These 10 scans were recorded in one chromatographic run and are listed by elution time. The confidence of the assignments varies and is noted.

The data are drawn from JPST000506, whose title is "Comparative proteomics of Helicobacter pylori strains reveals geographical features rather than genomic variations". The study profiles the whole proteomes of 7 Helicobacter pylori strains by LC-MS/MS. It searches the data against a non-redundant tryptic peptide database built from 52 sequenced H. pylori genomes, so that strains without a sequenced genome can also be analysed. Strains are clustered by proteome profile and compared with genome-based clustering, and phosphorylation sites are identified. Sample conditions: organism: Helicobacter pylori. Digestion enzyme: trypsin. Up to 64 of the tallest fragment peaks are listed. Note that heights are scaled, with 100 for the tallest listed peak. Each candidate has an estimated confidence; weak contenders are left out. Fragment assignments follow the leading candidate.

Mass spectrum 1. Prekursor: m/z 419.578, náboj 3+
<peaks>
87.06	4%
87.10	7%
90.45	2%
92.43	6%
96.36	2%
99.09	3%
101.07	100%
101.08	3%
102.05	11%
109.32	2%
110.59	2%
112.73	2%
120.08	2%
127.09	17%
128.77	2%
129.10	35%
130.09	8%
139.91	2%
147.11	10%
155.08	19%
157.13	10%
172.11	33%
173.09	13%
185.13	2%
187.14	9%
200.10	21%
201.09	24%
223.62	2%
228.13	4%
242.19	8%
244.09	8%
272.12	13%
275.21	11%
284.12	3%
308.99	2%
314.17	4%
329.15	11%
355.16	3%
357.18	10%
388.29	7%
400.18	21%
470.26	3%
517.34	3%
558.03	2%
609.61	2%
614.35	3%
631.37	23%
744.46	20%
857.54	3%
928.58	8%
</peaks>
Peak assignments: 147.11: y1 +K, 275.21: y2 +K, 388.29: y3 +L, 517.34: y4 +E, 631.37: y5 +N, 744.46: y6 +I, 857.54: y7 +I, 928.58: y8 +A, 200.10: b2 +(+57.02)-AA, 329.15: b3 +E, 400.18: b4 +A, 129.10: y1-H2O, 130.09: y1-NH3, 614.35: y5-NH3, 101.07: a1, 172.11: a2, 157.13: internal-AI-CO, 173.09: internal-AE-CO, 185.13: internal-AI, 201.09: internal-AE, 228.13: internal-IN, 242.19: internal-LK, 244.09: internal-NE, 272.12: internal-AEA, 314.17: internal-EAI, 357.18: internal-INE, 470.26: internal-IINE, 87.06: N immonium, 102.05: E immonium
Possible identities:
- (+57.02)-AAEAIINELKK (confidence 0.70)
- something else (confidence 0.30)

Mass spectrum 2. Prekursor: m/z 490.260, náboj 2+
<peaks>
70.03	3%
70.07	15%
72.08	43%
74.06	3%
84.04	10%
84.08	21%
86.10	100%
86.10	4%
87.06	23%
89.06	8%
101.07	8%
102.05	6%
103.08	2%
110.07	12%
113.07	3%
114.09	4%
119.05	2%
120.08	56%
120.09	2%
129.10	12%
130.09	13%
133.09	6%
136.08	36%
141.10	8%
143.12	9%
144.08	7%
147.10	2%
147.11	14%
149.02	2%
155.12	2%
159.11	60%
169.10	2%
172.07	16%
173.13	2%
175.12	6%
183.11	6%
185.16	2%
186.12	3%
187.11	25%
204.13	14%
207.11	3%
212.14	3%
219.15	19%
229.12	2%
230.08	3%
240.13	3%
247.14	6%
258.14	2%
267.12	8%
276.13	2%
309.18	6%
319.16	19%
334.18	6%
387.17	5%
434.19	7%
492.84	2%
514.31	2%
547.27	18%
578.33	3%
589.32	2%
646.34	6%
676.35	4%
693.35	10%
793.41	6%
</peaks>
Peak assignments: 147.11: y1 +K, 319.16: y2 +D(+57.02), 434.19: y3 +D, 547.27: y4 +L, 646.34: y5 +V, 793.41: y6 +F, 187.11: b2 +SV, 334.18: b3 +F, 129.10: y1-H2O, 130.09: y1-NH3, 169.10: b2-H2O, 159.11: a2, 219.15: internal-VF-CO, 229.12: internal-LD, 247.14: internal-VF, 72.08: V immonium, 84.08: K-NH3 immonium, 86.10: L/I immonium, 120.08: F immonium
Possible identities:
- SVFVLDD(+57.02)K (confidence 0.75)
- something else (confidence 0.25)

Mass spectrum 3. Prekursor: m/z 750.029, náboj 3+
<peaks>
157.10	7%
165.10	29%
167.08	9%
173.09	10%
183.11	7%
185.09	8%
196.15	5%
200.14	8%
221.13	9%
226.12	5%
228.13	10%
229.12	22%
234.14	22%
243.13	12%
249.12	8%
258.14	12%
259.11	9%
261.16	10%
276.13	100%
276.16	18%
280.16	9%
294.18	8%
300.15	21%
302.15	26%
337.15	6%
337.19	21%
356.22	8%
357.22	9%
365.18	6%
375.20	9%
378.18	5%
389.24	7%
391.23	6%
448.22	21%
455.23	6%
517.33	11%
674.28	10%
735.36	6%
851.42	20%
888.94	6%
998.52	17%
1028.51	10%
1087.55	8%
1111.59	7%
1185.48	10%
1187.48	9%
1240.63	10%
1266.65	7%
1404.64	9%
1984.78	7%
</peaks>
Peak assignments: 276.16: y2 +EK, 389.24: y3 +I, 517.33: y4 +K, 1028.51: y8, 173.09: b2 +AT, 448.22: b4 +FQ, 258.14: y2-H2O, 302.15: b3-H2O, 375.20: internal-FQV, 674.28: internal-PSITC(+57.02)N(+0.98)
Possible identities:
- ATFQVPSITC(+57.02)N(+0.98)HC(+57.02)VDKIEK (confidence 0.90)

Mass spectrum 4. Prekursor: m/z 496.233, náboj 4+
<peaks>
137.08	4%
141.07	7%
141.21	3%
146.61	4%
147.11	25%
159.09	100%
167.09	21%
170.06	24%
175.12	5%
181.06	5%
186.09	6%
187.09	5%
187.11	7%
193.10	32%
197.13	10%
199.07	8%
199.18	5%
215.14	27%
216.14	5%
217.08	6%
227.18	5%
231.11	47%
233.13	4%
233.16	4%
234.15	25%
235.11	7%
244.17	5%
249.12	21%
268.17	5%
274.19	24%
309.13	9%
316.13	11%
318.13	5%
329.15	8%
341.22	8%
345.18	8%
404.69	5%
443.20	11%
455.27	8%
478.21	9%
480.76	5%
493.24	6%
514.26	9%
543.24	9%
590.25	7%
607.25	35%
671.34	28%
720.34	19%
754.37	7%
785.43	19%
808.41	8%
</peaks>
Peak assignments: 147.11: y1 +K, 234.15: y2 +S, 478.21: y4 +DE, 607.25: y5 +E, 720.34: y6 +L, 309.13: b2 +(+57.02)-HN, 543.24: b4 +PH, 329.15: b5++ +N, 443.20: b7++ +VE, 216.14: y2-H2O, 345.18: y3-H2O, 167.09: a1
Possible identities:
- (+57.02)-HNPHNVEVMFLEDESK (confidence 0.55)
- H(+57.02)NPHNVEVMFLEDESK (confidence 0.15)
- something else (confidence 0.30)
Same sequence; the site is what is uncertain.

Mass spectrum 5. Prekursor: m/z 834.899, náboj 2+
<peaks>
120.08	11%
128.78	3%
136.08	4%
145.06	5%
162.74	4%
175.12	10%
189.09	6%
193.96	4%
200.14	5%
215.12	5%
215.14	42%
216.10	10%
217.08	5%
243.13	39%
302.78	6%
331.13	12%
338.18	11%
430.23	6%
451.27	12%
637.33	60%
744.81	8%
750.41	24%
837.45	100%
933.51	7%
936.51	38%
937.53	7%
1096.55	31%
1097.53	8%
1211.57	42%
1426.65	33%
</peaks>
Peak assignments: 175.12: y1 +R, 338.18: y2 +Y, 451.27: y3 +I, 637.33: y5 +GE, 750.41: y6 +I, 837.45: y7 +S, 936.51: y8 +V, 1096.55: y9 +C(+57.02), 1211.57: y10 +D, 1426.65: y13 +SGA, 243.13: b2 +LE, 215.14: a2, 145.06: internal-SG, 189.09: internal-ES-CO, 216.10: internal-SGA, 217.08: internal-ES, 331.13: internal-SGAD, 136.08: Y immonium
Possible identities:
- LESGADC(+57.02)VSIGEIYR (confidence 0.99)

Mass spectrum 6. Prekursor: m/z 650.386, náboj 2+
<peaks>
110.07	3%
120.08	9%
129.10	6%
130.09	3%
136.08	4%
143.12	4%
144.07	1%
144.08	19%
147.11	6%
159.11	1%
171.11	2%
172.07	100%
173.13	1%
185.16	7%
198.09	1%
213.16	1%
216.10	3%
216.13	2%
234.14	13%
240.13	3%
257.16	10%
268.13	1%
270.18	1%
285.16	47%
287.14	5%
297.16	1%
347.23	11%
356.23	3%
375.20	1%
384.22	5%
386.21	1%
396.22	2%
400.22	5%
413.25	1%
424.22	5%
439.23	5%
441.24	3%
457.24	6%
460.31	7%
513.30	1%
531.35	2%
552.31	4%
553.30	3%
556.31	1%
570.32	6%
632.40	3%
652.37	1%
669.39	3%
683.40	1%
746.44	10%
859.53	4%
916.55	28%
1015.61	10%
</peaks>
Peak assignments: 147.11: y1 +K, 234.14: y2 +S, 347.23: y3 +I, 460.31: y4 +I, 531.35: y5 +A, 632.40: y6 +T, 746.44: y7 +N, 859.53: y8 +I, 916.55: y9 +G, 1015.61: y10 +V, 172.07: b2 +(+57.02)-GG, 285.16: b3 +L, 384.22: b4 +V, 441.24: b5 +G, 129.10: y1-H2O, 130.09: y1-NH3, 216.13: y2-H2O, 144.08: a2, 257.16: a3, 356.23: a4, 413.25: a5, 143.12: internal-GL-CO, 171.11: internal-GL, 185.16: internal-LV-CO, 198.09: internal-NT-H2O, 213.16: internal-LV, 216.10: internal-NT, 270.18: internal-GLV, 287.14: internal-NTA, 386.21: internal-GINT, 400.22: internal-INTA
Possible identities:
- (+57.02)-GGLVGINTAIISK (confidence 0.70)
- something else (confidence 0.30)

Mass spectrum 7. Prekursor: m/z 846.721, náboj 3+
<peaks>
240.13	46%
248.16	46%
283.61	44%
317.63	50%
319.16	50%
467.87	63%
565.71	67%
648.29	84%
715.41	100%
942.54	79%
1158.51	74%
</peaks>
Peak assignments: 248.16: y2 +TK, 1158.51: y10, 648.29: b5, 240.13: b2-H2O
Possible identities:
- KENFESLC(+57.02)QEIADHTHGEYTK selected as M+2 (confidence 0.60)
- something else (confidence 0.40)

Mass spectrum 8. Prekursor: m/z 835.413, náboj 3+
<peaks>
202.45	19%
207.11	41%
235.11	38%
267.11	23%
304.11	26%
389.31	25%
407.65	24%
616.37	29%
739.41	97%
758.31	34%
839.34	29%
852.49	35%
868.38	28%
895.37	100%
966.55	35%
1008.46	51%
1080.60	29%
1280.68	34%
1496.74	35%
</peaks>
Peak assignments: 739.41: y6, 852.49: y7 +I, 966.55: y8 +N, 1080.60: y9 +N, 1280.68: y11 +SI, 1496.74: y13 +SE, 235.11: b2 +AY, 758.31: b6, 895.37: b7 +H, 1008.46: b8 +I, 207.11: a2, 267.11: internal-EH
Possible identities:
- AYEHEQHISESINNIVDH(+57.02)AIK (confidence 0.30)
- AYEHEQHISESINNIVD(+57.02)HAIK (confidence 0.10)
- something else (confidence 0.60)
Same sequence; the site is what is uncertain.

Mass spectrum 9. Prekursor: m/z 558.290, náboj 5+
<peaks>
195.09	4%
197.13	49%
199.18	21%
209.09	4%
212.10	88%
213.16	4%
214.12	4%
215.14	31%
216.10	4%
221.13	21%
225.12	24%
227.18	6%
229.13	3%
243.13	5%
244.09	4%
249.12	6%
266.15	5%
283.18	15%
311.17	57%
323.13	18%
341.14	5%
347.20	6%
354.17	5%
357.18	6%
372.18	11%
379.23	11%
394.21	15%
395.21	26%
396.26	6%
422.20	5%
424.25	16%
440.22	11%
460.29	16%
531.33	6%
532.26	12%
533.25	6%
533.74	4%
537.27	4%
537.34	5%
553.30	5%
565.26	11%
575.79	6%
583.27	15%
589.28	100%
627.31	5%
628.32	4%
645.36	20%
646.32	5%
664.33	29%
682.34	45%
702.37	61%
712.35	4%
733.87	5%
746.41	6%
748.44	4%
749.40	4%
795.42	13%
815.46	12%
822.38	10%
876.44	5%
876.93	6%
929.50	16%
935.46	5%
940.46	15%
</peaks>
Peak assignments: 395.21: y3 +GYR, 532.26: y4 +H, 589.28: y5 +G, 702.37: y6 +I, 815.46: y7 +I, 929.50: y8 +N, 733.87: y12++, 876.44: y15++ +N(+0.98)GI, 940.46: y17++ +GA, 627.31: y17+++, 243.13: b2 +EL, 372.18: b3 +E, 583.27: b5 +PN, 682.34: b6 +V, 795.42: b7 +I, 225.12: b2-H2O, 354.17: b3-H2O, 565.26: b5-H2O, 664.33: b6-H2O, 215.14: a2, 195.09: internal-GH, 199.18: internal-IL-CO, 212.10: internal-PN, 213.16: internal-VI, 214.12: internal-NV, 216.10: internal-EN-CO, 227.18: internal-IL, 244.09: internal-EN, 311.17: internal-PNV, 323.13: internal-EPN-H2O, 341.14: internal-EPN, 357.18: internal-ENI, 424.25: internal-PNVI, 440.22: internal-EPNV, 537.34: internal-PNVIL
Possible identities:
- ELEPNVILGAN(+0.98)GIDRHENIIGHGYR (confidence 0.90)

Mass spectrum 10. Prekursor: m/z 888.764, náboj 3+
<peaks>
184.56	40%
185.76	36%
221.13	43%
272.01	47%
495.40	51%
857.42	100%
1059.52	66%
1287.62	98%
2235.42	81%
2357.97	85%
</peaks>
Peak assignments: 857.42: y8, 1059.52: y10 +TT, 1287.62: y12 +PM
Possible identities:
- YQALATNALTSGANPMTTPAC(+57.02)PIGDK selected as M+1 (confidence 0.55)
- something else (confidence 0.45)